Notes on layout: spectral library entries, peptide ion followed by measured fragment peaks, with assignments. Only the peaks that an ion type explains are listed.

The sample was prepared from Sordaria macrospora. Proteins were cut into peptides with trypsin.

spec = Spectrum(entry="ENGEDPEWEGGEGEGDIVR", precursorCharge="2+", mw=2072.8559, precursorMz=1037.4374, peak_list=[(175.12, 118, "y1+"), (187.07, 75, "internal-GE"), (199.11, 53, "internal-PE-CO"), (226.08, 96, "b2-H2O+"), (227.10, 202, "internal-PE"), (244.09, 55, "b2+"), (274.19, 49, "y2+"), (283.10, 86, "b3-H2O+"), (284.09, 48, "b3-NH3+"), (301.11, 38, "b3+"), (302.10, 91, "internal-GED"), (316.13, 34, "internal-EW"), (342.13, 73, "internal-EDP"), (387.27, 155, "y3+"), (412.15, 51, "b4-H2O+"), (413.19, 96, "internal-PEW"), (416.14, 25, "internal-NGED"), (430.16, 40, "b4+"), (527.17, 94, "b5-H2O+"), (542.22, 122, "internal-PEWE"), (545.19, 69, "b5+"), (559.32, 188, "y5+"), (688.37, 40, "y6+"), (745.39, 302, "y7+"), (753.27, 60, "b7-H2O+"), (756.84, 60, "y14-NH3++"), (765.35, 86, "y14++"), (771.28, 80, "b7+"), (874.43, 81, "y8+"), (931.45, 169, "y9+"), (940.34, 37, "b8-NH3+"), (957.36, 82, "b8+"), (988.47, 1000, "y10+"), (1086.41, 32, "b9+"), (1099.50, 89, "y11-H2O+"), (1117.51, 687, "y11+"), (1286.58, 36, "y12-NH3+"), (1303.59, 429, "y12+"), (1415.62, 40, "y13-NH3+"), (1432.62, 42, "y13+"), (1529.70, 269, "y14+")])
Match probability: 0.99

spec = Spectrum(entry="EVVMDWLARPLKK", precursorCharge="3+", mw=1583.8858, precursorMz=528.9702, peak_list=[(129.10, 711, "y1-H2O+"), (130.09, 271, "y1-NH3+"), (147.11, 443, "y1+"), (159.09, 404, "W immonium"), (201.12, 1000, "a2+"), (211.11, 144, "b2-H2O+"), (229.12, 256, "b2+"), (275.21, 83, "y2+"), (310.17, 201, "b3-H2O+"), (346.14, 106, "internal-VMD"), (433.15, 113, "internal-MDW"), (485.35, 166, "y4+"), (563.84, 186, "y9++"), (629.36, 194, "y10++"), (641.44, 73, "y5+"), (678.90, 55, "y11++"), (712.49, 418, "y6+"), (825.57, 268, "y7+"), (1011.65, 172, "y8+"), (1126.66, 116, "y9+"), (1127.66, 126, "y9+ isotope")])
Match probability: 0.99

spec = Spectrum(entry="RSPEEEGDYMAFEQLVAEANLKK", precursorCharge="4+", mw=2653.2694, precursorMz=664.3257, peak_list=[(191.12, 73, "internal-AF-CO"), (203.08, 36, "internal-MA"), (219.11, 133, "internal-AF"), (240.10, 43, "internal-EQ-H2O"), (241.08, 77, "internal-EE-H2O"), (244.14, 93, "b2+"), (249.12, 30, "internal-FE-CO"), (251.10, 43, "internal-DY-CO"), (258.11, 48, "internal-EQ"), (259.09, 27, "internal-EE"), (267.12, 64, "internal-YM-CO"), (275.21, 57, "y2+"), (277.12, 53, "internal-FE"), (279.10, 29, "internal-DY"), (295.11, 39, "internal-YM"), (336.12, 49, "internal-GDY"), (348.16, 32, "internal-AFE"), (350.15, 30, "internal-MAF"), (366.15, 30, "internal-YMA"), (388.29, 33, "y3+"), (405.18, 83, "internal-FEQ"), (442.24, 62, "a4+"), (470.24, 364, "b4+"), (476.21, 44, "internal-AFEQ"), (502.33, 57, "y4+"), (518.26, 34, "internal-FEQL"), (571.28, 117, "a5+"), (573.37, 114, "y5+"), (581.27, 58, "b5-H2O+"), (599.28, 507, "b5+"), (700.33, 54, "a6+"), (702.42, 116, "y6+"), (728.32, 194, "b6+"), (773.45, 551, "y7+"), (785.34, 123, "b7+"), (872.52, 476, "y8+"), (882.36, 151, "b8-H2O+"), (900.37, 1000, "b8+"), (985.61, 287, "y9+"), (1045.43, 73, "b9-H2O+"), (1063.43, 408, "b9+"), (1096.63, 104, "y10-NH3+"), (1113.66, 229, "y10+"), (1194.47, 36, "b10+"), (1224.69, 30, "y11-H2O+"), (1242.71, 177, "y11+"), (1389.77, 325, "y12+"), (1460.81, 615, "y13+"), (1591.85, 295, "y14+"), (1754.90, 131, "y15+")])
Match probability: 0.99